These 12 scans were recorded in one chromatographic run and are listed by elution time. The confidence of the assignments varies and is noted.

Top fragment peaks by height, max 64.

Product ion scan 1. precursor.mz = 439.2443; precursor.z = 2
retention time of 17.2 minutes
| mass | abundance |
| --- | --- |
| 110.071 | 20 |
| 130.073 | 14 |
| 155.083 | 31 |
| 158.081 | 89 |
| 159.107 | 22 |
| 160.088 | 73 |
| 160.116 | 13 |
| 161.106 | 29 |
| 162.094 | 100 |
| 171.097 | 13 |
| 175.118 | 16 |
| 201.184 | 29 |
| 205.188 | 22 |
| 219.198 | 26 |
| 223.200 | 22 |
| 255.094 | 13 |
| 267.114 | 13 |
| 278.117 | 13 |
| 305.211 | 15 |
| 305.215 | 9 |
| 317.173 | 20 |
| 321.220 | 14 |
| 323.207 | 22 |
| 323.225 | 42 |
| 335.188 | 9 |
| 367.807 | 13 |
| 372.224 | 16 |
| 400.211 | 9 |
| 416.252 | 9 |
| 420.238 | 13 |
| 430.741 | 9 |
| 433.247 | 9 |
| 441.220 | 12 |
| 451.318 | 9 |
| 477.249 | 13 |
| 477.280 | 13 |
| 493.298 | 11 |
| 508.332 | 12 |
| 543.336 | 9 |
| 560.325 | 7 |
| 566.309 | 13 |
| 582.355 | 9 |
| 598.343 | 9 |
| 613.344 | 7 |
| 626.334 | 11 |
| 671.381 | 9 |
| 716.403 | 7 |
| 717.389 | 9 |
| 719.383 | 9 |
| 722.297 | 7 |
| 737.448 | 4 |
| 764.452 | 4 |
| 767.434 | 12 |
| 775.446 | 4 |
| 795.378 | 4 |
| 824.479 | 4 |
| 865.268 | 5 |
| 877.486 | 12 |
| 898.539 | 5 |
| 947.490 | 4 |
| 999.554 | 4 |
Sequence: unknown
Measured neutral mass: 876.474 Da

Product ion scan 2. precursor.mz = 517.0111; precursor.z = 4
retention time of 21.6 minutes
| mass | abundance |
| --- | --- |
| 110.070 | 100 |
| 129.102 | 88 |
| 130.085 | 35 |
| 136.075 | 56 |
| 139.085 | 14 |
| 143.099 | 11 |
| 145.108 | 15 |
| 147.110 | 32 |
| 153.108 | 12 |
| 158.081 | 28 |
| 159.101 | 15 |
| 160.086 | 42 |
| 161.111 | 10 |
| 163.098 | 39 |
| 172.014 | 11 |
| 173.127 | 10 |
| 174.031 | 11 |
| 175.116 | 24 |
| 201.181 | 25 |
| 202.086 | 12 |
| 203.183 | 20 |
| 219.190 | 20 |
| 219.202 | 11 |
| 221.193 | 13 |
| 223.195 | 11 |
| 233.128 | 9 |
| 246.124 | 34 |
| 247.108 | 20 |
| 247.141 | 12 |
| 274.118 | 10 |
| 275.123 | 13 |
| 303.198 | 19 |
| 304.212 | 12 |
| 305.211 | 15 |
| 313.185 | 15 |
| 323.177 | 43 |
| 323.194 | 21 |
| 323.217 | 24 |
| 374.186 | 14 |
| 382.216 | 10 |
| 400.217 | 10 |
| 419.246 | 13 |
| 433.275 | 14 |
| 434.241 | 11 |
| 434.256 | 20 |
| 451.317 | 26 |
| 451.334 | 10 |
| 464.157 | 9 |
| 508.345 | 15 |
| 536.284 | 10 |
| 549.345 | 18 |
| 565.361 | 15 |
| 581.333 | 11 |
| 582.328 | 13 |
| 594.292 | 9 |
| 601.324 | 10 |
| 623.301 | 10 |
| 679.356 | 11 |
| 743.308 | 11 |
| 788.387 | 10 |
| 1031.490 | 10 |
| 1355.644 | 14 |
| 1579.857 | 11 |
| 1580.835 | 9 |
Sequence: unknown
Measured neutral mass: 2064.015 Da

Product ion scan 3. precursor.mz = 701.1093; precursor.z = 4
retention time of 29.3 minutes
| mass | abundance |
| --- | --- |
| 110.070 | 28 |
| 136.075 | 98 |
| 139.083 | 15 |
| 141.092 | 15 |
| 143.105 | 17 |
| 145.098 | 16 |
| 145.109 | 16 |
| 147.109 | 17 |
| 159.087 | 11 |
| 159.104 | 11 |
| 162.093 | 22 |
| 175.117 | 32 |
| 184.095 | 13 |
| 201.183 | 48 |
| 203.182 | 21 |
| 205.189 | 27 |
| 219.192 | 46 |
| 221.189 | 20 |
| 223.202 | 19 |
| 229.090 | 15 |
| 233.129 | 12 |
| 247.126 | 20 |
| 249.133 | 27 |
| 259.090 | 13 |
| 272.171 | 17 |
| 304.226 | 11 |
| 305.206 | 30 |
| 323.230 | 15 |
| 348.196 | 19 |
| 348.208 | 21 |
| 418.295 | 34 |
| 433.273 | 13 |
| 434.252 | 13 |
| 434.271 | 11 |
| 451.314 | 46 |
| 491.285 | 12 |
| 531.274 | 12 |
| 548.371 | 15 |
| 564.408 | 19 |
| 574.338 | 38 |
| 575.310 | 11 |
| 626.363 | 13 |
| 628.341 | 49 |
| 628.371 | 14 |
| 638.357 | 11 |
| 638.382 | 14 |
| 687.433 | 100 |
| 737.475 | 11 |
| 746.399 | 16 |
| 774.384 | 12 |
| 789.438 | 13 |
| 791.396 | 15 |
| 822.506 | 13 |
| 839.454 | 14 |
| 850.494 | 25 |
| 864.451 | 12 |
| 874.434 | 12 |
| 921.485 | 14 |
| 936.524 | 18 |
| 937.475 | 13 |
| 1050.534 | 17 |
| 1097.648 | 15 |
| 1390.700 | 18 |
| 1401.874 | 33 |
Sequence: unassigned
Measured neutral mass: 2800.408 Da

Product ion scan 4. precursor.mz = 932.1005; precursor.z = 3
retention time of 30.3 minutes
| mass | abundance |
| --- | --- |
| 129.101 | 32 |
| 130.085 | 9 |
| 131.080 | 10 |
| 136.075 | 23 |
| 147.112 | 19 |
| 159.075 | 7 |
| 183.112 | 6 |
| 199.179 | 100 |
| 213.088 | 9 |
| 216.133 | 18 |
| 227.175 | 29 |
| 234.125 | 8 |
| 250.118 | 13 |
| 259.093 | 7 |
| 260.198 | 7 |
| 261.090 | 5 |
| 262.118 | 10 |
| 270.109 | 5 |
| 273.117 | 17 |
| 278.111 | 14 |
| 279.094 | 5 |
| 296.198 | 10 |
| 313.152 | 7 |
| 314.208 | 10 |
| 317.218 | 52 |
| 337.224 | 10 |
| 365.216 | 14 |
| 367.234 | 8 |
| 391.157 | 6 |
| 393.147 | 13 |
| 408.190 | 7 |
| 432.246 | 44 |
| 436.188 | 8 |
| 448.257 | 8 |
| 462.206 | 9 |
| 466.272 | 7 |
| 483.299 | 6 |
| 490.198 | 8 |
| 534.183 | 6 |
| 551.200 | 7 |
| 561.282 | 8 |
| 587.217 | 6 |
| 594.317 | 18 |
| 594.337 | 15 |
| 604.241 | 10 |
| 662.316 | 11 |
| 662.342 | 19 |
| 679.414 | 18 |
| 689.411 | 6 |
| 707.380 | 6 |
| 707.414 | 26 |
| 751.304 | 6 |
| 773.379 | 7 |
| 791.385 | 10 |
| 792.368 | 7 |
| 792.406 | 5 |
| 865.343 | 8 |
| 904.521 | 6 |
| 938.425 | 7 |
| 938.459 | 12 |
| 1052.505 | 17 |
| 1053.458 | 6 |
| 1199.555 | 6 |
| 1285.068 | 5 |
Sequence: unidentified
Measured neutral mass: 2793.280 Da

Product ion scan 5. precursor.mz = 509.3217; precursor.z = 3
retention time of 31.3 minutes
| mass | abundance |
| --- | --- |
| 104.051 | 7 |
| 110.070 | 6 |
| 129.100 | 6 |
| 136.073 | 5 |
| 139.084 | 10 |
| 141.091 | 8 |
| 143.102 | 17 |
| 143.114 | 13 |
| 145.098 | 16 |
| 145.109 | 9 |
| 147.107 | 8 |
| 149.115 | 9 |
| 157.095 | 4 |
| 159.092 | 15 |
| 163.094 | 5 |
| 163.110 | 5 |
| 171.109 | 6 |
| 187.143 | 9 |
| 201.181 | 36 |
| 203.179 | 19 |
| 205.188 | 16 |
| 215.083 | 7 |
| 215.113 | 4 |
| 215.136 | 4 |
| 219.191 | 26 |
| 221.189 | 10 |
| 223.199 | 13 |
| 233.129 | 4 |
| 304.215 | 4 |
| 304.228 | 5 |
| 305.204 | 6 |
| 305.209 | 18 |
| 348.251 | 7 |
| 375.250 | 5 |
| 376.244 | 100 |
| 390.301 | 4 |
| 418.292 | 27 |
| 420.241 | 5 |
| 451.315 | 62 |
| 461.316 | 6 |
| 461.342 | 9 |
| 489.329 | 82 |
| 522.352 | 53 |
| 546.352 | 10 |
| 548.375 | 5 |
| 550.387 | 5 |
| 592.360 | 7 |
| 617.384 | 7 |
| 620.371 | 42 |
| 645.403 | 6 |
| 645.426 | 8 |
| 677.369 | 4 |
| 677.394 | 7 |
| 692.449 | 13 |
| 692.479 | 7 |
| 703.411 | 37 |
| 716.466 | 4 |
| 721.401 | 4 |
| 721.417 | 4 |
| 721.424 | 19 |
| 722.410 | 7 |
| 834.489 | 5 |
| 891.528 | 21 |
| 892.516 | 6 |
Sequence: no confident match
Measured neutral mass: 1524.943 Da

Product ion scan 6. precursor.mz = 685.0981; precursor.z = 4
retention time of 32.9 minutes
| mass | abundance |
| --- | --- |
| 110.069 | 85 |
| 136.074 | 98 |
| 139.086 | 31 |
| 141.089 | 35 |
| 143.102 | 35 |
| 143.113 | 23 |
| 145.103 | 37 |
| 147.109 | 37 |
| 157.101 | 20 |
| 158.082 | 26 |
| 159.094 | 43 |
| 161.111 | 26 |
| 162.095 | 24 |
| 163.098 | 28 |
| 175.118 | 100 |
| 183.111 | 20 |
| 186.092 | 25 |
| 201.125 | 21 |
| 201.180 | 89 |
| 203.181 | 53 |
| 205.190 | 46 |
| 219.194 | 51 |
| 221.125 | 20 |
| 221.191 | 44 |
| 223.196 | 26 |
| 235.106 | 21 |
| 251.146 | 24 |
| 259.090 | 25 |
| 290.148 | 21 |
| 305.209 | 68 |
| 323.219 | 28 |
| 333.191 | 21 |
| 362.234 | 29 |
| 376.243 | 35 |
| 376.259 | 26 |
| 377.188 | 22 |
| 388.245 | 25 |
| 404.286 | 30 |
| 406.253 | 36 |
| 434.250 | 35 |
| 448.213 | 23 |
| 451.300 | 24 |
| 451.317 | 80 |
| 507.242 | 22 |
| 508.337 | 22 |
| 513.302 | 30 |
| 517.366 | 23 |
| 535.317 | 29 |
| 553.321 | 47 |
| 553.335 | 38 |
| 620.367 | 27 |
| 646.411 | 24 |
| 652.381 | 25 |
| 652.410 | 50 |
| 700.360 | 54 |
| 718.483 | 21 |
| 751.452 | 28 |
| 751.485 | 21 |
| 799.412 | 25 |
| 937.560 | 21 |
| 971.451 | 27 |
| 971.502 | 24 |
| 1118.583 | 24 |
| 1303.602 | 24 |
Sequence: no confident match
Measured neutral mass: 2736.363 Da

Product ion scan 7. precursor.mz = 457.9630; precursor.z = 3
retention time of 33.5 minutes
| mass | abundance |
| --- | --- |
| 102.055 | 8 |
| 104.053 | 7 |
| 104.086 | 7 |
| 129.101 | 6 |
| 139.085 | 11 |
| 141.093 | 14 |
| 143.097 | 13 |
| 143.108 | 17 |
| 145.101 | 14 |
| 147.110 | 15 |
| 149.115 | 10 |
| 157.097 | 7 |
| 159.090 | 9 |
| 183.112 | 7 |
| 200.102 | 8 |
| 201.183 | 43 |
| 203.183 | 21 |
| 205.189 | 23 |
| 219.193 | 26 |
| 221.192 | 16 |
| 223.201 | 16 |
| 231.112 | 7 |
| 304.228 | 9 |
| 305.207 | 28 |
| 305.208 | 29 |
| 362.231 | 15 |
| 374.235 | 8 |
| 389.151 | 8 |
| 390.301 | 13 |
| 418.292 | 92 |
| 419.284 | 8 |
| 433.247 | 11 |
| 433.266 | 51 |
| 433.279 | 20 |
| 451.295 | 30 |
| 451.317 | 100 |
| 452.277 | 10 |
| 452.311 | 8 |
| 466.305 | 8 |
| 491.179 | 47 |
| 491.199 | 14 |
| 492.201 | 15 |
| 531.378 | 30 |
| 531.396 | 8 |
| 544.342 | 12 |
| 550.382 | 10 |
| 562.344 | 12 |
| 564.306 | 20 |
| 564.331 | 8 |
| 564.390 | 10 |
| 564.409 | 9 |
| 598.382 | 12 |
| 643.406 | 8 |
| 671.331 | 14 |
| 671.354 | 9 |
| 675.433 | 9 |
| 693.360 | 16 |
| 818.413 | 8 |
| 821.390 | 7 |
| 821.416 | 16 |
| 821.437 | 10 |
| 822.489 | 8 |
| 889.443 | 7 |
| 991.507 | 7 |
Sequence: [iTRAQ8plex]-LGSLFVK[iTRAQ8plex]
Reliability: 70%
Measured neutral mass: 1370.867 Da
Fragment annotation: [(451.32, "y1"), (418.29, "b1"), (305.21, "whole tag"), (390.30, "a1"), (544.34, "b3-H2O"), (562.34, "b3"), (550.38, "y2"), (452.28, "precursor-NH3+++"), (675.43, "b4"), (822.49, "b5")]

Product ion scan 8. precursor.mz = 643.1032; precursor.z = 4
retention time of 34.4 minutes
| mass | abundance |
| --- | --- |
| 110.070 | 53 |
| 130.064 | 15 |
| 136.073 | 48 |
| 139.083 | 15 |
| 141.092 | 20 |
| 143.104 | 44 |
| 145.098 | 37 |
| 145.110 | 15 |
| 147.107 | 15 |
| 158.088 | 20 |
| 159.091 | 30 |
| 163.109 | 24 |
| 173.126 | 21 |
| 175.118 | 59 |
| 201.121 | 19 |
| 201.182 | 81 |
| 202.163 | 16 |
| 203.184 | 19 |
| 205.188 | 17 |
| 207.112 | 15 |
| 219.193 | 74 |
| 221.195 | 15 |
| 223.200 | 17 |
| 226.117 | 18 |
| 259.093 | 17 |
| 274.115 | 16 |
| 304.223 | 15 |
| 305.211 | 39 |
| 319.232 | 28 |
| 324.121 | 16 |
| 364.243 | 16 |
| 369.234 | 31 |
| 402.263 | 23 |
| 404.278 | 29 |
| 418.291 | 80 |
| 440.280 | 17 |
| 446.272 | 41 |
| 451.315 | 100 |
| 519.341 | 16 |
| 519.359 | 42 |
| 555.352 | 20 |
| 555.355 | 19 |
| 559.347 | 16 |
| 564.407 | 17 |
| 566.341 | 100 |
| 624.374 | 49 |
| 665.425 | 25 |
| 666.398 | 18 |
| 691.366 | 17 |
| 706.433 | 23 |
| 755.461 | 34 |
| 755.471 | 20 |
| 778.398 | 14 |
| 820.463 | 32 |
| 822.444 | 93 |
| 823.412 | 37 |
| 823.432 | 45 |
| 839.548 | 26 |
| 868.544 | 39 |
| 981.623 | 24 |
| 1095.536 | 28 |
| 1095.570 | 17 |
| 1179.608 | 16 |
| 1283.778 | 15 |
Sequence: [iTRAQ8plex]-LHSIILANPQDNENFIATVR
Reliability: 98%
Modified residues: an iTRAQ 8-plex tag on the N-terminus
Monoisotopic mass: 2568.3967 Da
Bonds covered: 10 of 19
From protein: High mobility group protein 20A (HMG20A, A0ABI7YGL7)
Measured neutral mass: 2568.384 Da
Fragment annotation: [(418.29, "b1"), (175.12, "y1"), (110.07, "immonium H"), (624.37, "b3-H2O"), (446.27, "y4"), (305.21, "whole tag"), (868.54, "b5"), (820.46, "y7"), (369.23, "b4-H2O++"), (981.62, "b6"), (706.43, "y6"), (755.47, "b4"), (555.36, "b2"), (559.35, "y5")]

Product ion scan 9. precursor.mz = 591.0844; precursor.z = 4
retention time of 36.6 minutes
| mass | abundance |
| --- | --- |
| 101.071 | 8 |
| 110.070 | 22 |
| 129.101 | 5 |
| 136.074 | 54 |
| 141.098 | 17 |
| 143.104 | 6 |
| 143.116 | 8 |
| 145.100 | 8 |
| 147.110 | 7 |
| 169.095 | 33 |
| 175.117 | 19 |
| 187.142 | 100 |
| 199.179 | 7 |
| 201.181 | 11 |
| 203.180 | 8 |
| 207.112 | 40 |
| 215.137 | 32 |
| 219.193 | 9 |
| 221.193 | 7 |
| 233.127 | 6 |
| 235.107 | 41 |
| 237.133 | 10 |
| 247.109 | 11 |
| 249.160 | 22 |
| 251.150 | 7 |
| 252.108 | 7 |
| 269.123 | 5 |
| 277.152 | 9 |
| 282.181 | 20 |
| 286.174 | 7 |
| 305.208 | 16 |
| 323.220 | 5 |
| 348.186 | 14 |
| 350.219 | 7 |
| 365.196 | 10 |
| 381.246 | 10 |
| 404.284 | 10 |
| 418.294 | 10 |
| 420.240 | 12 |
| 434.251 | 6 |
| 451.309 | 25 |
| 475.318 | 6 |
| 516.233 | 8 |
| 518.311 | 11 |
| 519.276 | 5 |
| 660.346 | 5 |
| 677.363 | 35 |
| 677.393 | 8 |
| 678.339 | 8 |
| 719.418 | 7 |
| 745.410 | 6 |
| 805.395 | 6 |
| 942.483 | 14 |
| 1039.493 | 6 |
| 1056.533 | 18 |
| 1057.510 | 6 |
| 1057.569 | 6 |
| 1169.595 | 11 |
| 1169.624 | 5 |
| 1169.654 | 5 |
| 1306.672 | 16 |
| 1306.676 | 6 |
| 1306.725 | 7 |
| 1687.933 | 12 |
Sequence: no confident match
Measured neutral mass: 2360.308 Da

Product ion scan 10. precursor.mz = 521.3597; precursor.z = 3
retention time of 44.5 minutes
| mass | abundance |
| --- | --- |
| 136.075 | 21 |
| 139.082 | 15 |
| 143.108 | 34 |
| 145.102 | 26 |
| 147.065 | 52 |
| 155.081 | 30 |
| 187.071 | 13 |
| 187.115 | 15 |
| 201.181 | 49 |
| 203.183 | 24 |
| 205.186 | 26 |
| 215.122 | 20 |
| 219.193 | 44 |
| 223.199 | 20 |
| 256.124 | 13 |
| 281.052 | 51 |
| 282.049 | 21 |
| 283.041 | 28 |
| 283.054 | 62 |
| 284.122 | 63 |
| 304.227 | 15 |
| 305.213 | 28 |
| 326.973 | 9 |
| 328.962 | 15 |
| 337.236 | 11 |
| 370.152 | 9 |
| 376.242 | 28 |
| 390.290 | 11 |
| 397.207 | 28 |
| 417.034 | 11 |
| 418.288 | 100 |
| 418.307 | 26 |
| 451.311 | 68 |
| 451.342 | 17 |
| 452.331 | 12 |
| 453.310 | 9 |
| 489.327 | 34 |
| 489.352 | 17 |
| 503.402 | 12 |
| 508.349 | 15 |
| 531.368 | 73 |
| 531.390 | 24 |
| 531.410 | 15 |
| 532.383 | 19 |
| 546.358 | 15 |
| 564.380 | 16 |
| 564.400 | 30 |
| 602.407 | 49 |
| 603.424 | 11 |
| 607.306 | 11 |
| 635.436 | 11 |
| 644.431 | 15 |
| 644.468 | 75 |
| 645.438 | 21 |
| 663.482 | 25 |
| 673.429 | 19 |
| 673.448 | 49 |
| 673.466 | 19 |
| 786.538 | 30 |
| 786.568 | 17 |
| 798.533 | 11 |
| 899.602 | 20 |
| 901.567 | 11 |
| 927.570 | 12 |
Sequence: unknown
Measured neutral mass: 1561.057 Da

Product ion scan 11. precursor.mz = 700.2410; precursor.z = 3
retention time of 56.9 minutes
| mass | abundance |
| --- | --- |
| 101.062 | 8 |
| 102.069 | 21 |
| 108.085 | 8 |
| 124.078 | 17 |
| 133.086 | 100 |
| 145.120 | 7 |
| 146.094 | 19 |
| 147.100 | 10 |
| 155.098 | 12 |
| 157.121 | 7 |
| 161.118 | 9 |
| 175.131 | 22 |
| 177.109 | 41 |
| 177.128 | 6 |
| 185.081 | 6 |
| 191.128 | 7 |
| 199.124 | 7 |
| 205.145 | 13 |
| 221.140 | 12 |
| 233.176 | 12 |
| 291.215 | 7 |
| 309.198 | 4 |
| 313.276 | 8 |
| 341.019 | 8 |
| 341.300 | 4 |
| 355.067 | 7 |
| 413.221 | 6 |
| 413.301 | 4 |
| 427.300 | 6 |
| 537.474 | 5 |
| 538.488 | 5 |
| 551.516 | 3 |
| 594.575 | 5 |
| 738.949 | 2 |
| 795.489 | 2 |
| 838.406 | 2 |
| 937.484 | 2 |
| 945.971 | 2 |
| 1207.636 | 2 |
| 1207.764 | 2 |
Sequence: no reliable match
Measured neutral mass: 2097.701 Da

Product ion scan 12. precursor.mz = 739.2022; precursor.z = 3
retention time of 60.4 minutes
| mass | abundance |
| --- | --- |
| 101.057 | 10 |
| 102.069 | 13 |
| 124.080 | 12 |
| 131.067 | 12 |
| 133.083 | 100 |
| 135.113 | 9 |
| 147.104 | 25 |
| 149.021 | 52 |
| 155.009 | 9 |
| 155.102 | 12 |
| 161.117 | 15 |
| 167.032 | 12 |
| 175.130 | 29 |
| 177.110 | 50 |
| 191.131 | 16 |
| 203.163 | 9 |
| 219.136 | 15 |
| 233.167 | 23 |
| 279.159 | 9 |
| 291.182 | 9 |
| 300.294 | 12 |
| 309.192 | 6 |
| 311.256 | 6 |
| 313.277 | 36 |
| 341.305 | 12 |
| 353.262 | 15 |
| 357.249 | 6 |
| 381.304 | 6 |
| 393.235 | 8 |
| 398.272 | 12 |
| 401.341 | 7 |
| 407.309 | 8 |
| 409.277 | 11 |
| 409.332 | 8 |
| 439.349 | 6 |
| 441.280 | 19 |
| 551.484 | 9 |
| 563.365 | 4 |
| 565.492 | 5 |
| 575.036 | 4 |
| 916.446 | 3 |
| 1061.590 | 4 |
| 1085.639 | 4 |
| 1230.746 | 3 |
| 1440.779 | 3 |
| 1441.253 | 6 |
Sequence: unknown
Measured neutral mass: 2214.585 Da

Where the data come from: The sample was sourced from Felis catus. The sample: time: 7 days post-infection. Protein digestion was performed with trypsin. Run on TripleTOF 5600.